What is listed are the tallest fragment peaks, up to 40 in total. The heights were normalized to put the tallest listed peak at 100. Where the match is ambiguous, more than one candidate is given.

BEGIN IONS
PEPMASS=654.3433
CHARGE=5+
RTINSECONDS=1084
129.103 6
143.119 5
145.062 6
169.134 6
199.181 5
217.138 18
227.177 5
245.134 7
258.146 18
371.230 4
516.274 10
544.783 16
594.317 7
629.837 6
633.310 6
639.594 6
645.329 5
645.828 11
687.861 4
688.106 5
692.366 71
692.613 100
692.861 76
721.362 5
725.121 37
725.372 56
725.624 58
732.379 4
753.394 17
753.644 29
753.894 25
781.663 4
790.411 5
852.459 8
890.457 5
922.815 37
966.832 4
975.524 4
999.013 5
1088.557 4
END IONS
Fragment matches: b(2) = 145.062; b(3) = 258.146; b(4) = 371.230; y(9)(2+) = 516.274; y(10)(2+) = 544.783; y(11)(2+) = 594.317; y(12)(2+) = 629.837; y(25)(3+) = 890.457; y(26)(3+) = 922.815; y(19)(2+) = 999.013; y(10) = 1088.557
Top candidate: SGIIMPDTAKEKPQEGEVVAVGPGKMEKGER
Certainty: 90%
Modifications: none
Formula: C139H235N39O47S2
Precursor mass error: +5.0 ppm
Backbone bonds with an ion: 10 of 30
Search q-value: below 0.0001
Protein's organism: Acididesulfobacillus acetoxydans
Residues the ladder does not order: S1-G2, D7-K12, P13-V19, P23-R31

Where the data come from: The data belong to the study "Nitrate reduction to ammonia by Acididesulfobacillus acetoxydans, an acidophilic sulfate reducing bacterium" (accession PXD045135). The sample originates from Acididesulfobacillus acetoxydans. Experimental condition: strain: DSM 29876; material: cells; medium: anoxic basal medium with glycerol and yeast extract; time: mid-exponential phase; treatment: nitrate as electron acceptor (20 mM nitrate). The digestion used trypsin. Mass spectrometer: Orbitrap Exploris 480. Fragmentation method: HCD.